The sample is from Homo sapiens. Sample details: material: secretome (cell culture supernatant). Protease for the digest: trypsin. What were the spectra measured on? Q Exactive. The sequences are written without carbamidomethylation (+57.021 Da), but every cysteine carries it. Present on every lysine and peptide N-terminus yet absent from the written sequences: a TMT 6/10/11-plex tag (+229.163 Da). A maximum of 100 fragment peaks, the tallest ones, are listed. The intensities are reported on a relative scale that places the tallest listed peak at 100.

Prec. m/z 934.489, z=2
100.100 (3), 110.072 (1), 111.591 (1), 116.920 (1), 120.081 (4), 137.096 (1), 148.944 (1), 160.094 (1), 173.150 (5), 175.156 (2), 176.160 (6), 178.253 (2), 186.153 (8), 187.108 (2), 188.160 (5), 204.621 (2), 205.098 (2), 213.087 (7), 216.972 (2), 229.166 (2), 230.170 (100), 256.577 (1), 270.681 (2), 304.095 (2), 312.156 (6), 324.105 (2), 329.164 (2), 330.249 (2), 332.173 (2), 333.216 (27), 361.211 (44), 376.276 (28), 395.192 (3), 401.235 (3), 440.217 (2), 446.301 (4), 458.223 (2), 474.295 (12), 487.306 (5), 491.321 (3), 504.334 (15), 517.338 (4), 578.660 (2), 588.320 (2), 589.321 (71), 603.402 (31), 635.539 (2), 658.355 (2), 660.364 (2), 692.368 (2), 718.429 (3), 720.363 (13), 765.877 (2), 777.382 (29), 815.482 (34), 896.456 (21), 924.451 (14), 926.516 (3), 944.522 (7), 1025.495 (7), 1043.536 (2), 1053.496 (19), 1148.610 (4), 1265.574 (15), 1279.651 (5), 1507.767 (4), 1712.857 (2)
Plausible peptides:
1) MIDMGFEPDVQK: confident
Theoretical neutral mass: 1866.9625 Da | Intensity explained: 86% | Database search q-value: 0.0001 | Measured neutral mass: 1866.963 Da | Residues the ladder does not order: none
Assigned peaks: 376.276 y1; 504.334 y2; 603.402 y3; 718.429 y4; 815.482 y5; 944.522 y6; 1148.610 y8; 1279.651 y9; 1507.767 y11; 361.211 b1; 474.295 b2; 589.321 b3; 720.363 b4; 777.382 b5; 924.451 b6; 1053.496 b7; 1265.574 b9; 487.306 y2-NH3; 926.516 y6-H2O; 333.216 a1; 446.301 a2; 692.368 a4; 896.456 a6; 1025.495 a7; 205.098 GF internal; 213.087 PD internal; 304.095 DMG internal; 312.156 PDV internal; 440.217 PDVQ internal; 120.081 F immonium; 230.170 whole tag